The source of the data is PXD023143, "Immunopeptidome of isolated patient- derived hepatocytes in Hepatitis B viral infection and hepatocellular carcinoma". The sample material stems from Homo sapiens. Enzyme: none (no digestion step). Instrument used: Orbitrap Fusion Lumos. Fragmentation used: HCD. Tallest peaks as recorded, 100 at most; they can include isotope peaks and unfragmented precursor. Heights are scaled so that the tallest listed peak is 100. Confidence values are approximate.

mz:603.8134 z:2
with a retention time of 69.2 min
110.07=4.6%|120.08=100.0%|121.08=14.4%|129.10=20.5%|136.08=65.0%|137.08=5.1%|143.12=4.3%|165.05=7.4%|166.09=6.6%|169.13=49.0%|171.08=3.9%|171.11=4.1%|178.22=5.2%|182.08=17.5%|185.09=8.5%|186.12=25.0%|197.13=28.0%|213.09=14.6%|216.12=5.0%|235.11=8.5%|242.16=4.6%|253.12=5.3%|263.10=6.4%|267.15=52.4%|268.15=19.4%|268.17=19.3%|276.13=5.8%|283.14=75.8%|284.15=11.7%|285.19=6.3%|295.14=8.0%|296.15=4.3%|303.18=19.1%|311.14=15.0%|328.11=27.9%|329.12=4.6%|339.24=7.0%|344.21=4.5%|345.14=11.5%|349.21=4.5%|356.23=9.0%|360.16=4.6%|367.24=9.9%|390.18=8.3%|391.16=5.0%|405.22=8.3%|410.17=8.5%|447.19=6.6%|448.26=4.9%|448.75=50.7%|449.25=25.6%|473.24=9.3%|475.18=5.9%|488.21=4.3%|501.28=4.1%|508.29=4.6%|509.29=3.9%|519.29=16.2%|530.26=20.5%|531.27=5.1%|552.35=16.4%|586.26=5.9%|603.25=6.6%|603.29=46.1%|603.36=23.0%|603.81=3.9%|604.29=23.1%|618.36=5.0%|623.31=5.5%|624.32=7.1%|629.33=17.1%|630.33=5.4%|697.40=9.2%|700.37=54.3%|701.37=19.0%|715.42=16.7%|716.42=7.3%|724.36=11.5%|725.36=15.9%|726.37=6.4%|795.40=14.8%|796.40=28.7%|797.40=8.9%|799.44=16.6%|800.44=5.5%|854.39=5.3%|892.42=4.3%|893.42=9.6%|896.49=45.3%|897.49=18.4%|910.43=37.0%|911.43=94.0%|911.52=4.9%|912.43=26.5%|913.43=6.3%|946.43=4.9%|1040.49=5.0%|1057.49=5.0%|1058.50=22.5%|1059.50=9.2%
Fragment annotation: 182.08 = y1 +Y, 345.14 = y2 +Y, 473.24 = y3 +K, 530.26 = y4 +G, 629.33 = y5 +V, 700.37 = y6 +A, 799.44 = y7 +V, 896.49 = y8 +P, 448.75 = y8^2, 311.14 = b2 +YF, 283.14 = a2, 268.17 = int PVA, 285.19 = int VGK, 356.23 = int AVGK, 367.24 = int PVAV, 448.26 = int VGKY, 552.35 = int PVAVGK, 120.08 = Imm-F, 136.08 = Imm-Y, 121.08 = Imm-F+i, 137.08 = Imm-Y+i, 284.15 = a2+i, 449.25 = y8^2+i, 531.27 = y4+i, 630.33 = y5+i, 701.37 = y6+i, 800.44 = y7+i, 897.49 = y8+i
Proposed peptides:
- YFPVAVGKYY: 99%
Mods: none | Monoisotopic mass: 1205.6121 Da | Precursor error: +0.1 ppm | Explained intensity: 42% | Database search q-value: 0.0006 | Observed mass: 1205.612 Da | Order not fixed by the main ion series: Y1-F2